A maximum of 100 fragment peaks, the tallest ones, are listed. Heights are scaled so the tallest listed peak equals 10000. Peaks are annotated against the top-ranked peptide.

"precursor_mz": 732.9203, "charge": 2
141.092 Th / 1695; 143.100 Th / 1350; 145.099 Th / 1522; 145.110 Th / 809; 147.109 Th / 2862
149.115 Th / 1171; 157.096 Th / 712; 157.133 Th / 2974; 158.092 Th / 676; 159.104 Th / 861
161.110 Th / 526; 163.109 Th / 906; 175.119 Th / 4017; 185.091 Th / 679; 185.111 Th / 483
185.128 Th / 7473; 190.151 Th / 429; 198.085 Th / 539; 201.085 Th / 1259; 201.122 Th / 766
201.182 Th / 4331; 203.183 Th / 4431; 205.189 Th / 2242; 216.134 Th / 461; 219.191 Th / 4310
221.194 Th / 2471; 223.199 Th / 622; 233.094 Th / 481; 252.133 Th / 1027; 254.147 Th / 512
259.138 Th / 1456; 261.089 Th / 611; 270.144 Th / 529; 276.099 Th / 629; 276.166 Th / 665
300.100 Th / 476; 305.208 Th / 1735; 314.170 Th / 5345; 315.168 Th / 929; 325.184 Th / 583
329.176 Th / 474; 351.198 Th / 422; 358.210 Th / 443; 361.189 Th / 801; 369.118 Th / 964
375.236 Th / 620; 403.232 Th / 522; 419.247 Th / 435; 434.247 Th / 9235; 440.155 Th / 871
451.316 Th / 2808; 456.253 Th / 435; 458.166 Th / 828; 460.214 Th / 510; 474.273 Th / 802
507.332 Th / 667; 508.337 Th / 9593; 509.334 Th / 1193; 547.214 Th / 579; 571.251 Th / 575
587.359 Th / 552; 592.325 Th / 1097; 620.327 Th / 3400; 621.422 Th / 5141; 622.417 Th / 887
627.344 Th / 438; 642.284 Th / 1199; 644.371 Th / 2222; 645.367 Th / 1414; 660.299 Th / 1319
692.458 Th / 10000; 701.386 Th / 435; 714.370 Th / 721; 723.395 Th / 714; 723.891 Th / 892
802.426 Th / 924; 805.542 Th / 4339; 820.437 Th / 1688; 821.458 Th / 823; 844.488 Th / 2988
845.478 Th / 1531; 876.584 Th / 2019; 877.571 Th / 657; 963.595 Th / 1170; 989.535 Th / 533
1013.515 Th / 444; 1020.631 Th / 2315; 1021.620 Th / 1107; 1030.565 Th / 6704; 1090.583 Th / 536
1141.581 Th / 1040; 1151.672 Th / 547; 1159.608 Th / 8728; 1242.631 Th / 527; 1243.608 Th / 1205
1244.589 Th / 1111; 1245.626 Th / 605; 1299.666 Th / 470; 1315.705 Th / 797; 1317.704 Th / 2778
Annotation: 451.316 is y1 +K[iTRAQ8plex], 508.337 is y2 +G, 621.422 is y3 +L, 692.458 is y4 +A, 805.542 is y5 +I, 876.584 is y6 +A, 1020.631 is y8 +GS, 1151.672 is y9 +M, 185.128 is b2 +LA, 314.170 is b3 +E, 660.299 is b7, 571.251 is b6-H2O, 642.284 is b7-H2O, 157.133 is a2, 276.099 is MGS internal
Putative peptide: LAEMGSAIALGK[iTRAQ8plex], 0.99
Mods: an iTRAQ 8-plex tag on K12
Formula: C57[13C]7H113N16[15N]O19S
Monoisotopic mass: 1463.8325 Da
Backbone bonds with an ion: 9 of 11
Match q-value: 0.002
Neutral mass: 1463.826 Da

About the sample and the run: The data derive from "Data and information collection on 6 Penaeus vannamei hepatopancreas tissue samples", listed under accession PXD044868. organism=Penaeus vannamei. Experimental condition: material: hepatopancreas; treatment: white spot syndrome virus infection; time: 12 h post infection. Digested with trypsin. Spectrometer: Q Exactive HF.